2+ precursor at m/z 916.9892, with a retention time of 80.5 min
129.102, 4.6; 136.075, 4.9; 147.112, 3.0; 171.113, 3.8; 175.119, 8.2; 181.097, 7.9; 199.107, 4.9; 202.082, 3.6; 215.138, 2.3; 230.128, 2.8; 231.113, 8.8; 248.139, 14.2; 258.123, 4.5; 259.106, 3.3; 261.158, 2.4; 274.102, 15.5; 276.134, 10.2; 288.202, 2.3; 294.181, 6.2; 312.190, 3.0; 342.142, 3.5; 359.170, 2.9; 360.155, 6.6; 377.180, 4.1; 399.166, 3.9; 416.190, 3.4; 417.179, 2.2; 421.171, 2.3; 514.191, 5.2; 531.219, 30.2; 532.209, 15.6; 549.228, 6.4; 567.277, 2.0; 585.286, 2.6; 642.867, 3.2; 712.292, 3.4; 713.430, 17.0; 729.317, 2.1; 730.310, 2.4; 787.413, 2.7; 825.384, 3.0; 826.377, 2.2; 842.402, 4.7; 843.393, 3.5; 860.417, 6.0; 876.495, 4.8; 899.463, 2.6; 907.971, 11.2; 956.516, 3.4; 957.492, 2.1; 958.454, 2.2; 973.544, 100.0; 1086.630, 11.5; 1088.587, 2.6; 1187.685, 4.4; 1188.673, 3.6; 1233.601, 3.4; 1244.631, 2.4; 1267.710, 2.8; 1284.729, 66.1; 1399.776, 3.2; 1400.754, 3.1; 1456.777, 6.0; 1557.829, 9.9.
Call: QFTGDPTLPYPTNLLR
Certainty: good, 90%
Formula: C84H129N21O25 | Monoisotopic mass: 1831.9468 Da | Precursor error: +9.3 ppm | Bonds covered: 11 of 15 | Protein match: Amine oxidase (A0A7M7G4R4) | Precursor neutral mass: 1831.964 Da
Fragment assignments: y8 at 973.544 | y11 at 1284.729 | b5-H2O at 531.219 | y6 at 713.430 | b5-NH3 at 532.209 | internal-TGD at 274.102 | a2 at 248.139 | y9 at 1086.630 | precursor-H2O^2 at 907.971 | b2 at 276.134 | y14 at 1557.829 | y1 at 175.119 | internal-PT-H2O at 181.097 | b3-NH3 at 360.155 | b5 at 549.228 | internal-PTL-H2O at 294.181 | b8 at 860.417 | y13 at 1456.777 | internal-PT at 199.107 | Imm-Y at 136.075 | y7 at 876.495 | b8-H2O at 842.402 | b2-H2O at 258.123 | y10 at 1187.685 | b3 at 377.180 | internal-PT-CO at 171.113 | b8-NH3 at 843.393 | y8-NH3 at 956.516 | b4-H2O at 416.190 | b2-NH3 at 259.106 | y12 at 1399.776 | y11^2 at 642.867 | internal-PTL at 312.190 | b3-H2O at 359.170 | y11-NH3 at 1267.710 | b7-NH3 at 730.310 | y2 at 288.202 | internal-FTGD at 421.171 | internal-TL at 215.138 | b4-NH3 at 417.179 | b7-H2O at 729.317

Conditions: The sample comes from Nasonia vitripennis. Protease: trypsin. The instrument used was Q Exactive HF.